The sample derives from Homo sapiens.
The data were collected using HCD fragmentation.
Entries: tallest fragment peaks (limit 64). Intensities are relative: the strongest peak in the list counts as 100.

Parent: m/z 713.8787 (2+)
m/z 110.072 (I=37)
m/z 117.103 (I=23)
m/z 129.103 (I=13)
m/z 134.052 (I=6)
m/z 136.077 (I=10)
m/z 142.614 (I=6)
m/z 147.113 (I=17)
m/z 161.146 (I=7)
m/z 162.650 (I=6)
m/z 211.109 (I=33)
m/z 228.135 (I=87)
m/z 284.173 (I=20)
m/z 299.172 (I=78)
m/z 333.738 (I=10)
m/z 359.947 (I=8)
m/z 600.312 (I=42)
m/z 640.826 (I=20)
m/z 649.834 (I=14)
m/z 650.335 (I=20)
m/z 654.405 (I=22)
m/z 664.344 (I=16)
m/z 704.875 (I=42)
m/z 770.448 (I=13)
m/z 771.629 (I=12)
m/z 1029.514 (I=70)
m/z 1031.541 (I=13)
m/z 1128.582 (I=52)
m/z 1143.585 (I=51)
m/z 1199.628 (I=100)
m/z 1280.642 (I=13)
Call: VQAVEMDRTLHK (secure)
Mods: none
Molecular formula: C60H103N19O19S
Theoretical neutral mass: 1425.7398 Da
From protein: START domain-containing protein 10 (STARD10, Q9Y365)
Protein positions: 56-67
Neutral mass: 1425.743 Da
Ions assigned: 110.07 imm. H, 129.10 y1-H2O, 147.11 y1, 211.11 b2-NH3, 228.14 b2, 284.17 y2, 299.17 b3, 600.31 y10 2+, 640.83 b11 2+, 654.41 y5, 664.34 y11 2+, 704.88 precursor-H2O 2+, 1029.51 y8, 1128.58 y9, 1143.59 b10, 1199.63 y10, 1280.64 b11